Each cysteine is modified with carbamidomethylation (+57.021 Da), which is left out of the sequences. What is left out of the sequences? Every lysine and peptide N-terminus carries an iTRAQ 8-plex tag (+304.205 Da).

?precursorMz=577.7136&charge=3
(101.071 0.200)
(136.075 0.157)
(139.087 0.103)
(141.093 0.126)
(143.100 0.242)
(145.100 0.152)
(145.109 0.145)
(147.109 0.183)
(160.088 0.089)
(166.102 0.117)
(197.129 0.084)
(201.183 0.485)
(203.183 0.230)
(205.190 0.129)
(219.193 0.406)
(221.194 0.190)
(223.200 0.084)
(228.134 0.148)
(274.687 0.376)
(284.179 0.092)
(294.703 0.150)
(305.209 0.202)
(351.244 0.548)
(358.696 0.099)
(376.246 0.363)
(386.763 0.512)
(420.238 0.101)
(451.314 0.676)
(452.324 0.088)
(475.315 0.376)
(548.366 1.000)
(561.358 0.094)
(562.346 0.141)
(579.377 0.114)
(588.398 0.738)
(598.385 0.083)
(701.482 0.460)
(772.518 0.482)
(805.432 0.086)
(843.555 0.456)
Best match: AVLLAAVQLPK (0.99)
Monoisotopic mass: 1730.1280 Da | Matched intensity: 52% | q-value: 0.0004 | From protein: proton-translocating NAD(P)(+) transhydrogenase (MAE_61960, B0JKG4) | Residues: 143-153 | Organism: Microcystis aeruginosa | Precursor neutral mass: 1730.119 Da | Residues whose order the peaks leave open: V7-L9
Explained peaks:
m/z 101.071: imm Q
m/z 228.134: int(VQ)
m/z 274.687: y2++
m/z 305.209: whole tag
m/z 376.246: b1
m/z 451.314: y1
m/z 475.315: b2
m/z 548.366: y2
m/z 588.398: b3
m/z 701.482: b4
m/z 772.518: b5
m/z 843.555: b6

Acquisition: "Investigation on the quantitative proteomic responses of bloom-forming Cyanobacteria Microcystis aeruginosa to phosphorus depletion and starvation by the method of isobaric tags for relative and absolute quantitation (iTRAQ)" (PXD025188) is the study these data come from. Sample source (organism): Microcystis aeruginosa. Sample conditions: strain: FACHB-905; material: cells; medium: BG-11 with varied phosphorus; time: 7 days; mixed conditions: phosphorus 5.4 mg/L (2 replicates), 0.054 mg/L (3 replicates), 0 mg/L (3 replicates); fraction: SCX fraction 5. Digestion was done with trypsin. Fragmentation was carried out by HCD, with Q Exactive HF as the instrument.